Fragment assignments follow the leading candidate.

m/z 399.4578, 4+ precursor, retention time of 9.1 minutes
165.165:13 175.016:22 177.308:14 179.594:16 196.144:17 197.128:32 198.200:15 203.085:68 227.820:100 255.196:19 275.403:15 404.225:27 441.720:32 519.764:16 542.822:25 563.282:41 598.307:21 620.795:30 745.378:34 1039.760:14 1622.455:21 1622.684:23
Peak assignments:
y_3+	404.23
y_5+	598.31
y_6+	745.38
y_7++	441.72
y_9++	519.76
y_10++	563.28
y_11++	620.80
Peptide call: QLLDSGVHFGHQTR [confident]
Chemical formula: C69H107N23O21 | Error: +0.6 ppm | Neutral mass: 1593.802 Da | Order not shown by the fragments: Q1-L3, G6-V7, G10-H11, Q12-R14

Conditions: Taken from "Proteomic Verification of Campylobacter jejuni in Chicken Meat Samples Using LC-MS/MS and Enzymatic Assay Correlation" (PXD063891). Sample details: material: bacterial colonies isolated from retail chicken meat; medium: selective agar, microaerobic, 37 °C; extract: whole-cell lysate, in-gel trypsin digest. Cleavage enzyme: trypsin. The data come from Orbitrap Exploris 240.